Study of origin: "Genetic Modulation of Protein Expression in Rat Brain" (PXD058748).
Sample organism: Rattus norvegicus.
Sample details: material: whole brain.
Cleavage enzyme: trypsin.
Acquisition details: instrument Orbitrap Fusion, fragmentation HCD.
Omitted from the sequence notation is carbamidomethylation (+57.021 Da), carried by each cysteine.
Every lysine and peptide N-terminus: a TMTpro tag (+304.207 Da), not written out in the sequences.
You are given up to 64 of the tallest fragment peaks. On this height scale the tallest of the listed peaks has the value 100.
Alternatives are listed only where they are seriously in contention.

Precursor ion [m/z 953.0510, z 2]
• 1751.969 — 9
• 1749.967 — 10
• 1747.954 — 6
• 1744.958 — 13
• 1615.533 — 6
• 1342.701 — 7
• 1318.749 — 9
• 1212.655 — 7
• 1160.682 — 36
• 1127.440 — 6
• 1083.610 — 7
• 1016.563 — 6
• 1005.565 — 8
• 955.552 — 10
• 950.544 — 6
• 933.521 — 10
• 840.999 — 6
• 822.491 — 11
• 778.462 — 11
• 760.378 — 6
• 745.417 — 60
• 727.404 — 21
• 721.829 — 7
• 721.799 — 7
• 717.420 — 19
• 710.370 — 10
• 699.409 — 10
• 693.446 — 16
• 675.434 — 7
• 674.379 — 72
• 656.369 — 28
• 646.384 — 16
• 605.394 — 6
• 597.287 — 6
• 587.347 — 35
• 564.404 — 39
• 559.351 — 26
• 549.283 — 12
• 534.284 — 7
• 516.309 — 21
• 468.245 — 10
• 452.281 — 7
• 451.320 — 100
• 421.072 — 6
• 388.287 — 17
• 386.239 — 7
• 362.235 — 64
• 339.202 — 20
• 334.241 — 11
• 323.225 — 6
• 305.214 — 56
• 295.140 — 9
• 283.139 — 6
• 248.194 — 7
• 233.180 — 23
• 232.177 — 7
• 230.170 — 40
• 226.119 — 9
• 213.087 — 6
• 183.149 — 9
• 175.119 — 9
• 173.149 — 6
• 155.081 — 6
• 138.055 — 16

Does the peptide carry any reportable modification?
No, nothing to report.

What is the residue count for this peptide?
Peptide length = 13 residues.

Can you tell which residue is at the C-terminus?
K, that is, lysine.

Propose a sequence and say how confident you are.
GPGASAPLQEELK
Estimated confidence: 99%

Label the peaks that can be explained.
155.081 is int. PG; 226.119 is int. PGA; 305.214 is intact tag; 334.241 is a1; 339.202 is int. PLQ; 362.235 is b1; 451.320 is y1; 468.245 is int. PLQE; 516.309 is b3; 559.351 is a4; 564.404 is y2; 587.347 is b4; 597.287 is int. PLQEE; 646.384 is a5; 656.369 is b5-H2O; 674.379 is b5; 675.434 is y3-H2O; 693.446 is y3; 710.370 is int. PLQEEL; 717.420 is a6; 727.404 is b6-H2O; 745.417 is b6; 822.491 is y4; 933.521 is y5-NH3; 950.544 is y5; 955.552 is b8; 1083.610 is b9; 1160.682 is y7; 1212.655 is b10; 1318.749 is y9

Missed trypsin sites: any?
Count: 0.

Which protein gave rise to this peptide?
Microtubule crosslinking factor 1 (Mtcl1, A0A8I6AVZ7), residues 679 to 691.